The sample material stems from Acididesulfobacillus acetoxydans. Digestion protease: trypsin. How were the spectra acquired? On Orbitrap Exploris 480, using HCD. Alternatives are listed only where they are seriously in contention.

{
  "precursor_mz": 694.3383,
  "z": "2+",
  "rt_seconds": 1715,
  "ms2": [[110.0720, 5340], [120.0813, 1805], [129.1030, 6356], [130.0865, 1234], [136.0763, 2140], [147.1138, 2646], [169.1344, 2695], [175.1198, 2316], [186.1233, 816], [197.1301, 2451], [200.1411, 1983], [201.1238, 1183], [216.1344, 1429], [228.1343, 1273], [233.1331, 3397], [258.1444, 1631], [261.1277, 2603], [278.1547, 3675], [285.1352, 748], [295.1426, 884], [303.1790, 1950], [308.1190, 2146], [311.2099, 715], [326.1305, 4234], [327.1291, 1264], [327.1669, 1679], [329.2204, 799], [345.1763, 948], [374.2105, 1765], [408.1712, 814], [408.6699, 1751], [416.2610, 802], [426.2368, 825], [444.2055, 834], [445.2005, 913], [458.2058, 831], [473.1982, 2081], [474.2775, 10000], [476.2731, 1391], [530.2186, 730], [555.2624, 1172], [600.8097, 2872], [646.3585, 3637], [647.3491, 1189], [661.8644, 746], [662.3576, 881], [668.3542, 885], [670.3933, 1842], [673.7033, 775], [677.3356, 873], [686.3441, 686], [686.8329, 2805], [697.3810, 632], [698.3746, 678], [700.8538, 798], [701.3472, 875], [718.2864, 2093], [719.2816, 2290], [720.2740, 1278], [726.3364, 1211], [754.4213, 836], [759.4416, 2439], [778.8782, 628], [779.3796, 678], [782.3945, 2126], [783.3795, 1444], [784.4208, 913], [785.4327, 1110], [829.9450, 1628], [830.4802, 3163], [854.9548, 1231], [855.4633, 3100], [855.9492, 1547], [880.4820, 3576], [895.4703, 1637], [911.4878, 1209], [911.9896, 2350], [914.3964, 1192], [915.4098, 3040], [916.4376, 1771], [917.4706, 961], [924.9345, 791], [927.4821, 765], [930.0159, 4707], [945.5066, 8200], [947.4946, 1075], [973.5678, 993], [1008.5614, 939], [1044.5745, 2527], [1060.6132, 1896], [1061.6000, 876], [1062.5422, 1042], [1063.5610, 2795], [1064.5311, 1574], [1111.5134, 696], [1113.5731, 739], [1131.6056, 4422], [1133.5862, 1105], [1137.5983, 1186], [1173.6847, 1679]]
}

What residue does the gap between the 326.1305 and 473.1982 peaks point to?
They sit 147.0677 apart, and that matches phenylalanine (F) (residue mass 147.0684).

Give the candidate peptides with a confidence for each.
GMHFMNPVPVMK
Confidence: near certain

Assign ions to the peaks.
110.0720,immonium H
120.0813,immonium F
129.1030,y1-H2O
130.0865,y1-NH3
147.1138,y1
261.1277,y2-NH3
278.1547,y2
308.1190,b3-H2O
326.1305,b3
408.1712,b7(2+)
445.2005,a4
473.1982,b4
474.2775,y4
530.2186,internal HFMN
670.3933,y6
718.2864,b6
914.3964,b8
1062.5422,y9

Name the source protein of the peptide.
3-hydroxybutyryl-CoA dehydrogenase (DEACI_1117, A0A8S0WMD1), residues 136 to 147.

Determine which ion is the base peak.
The ion at m/z 474.2775 is y4, corresponding to the last 4 residues (PVMK), charge 1+.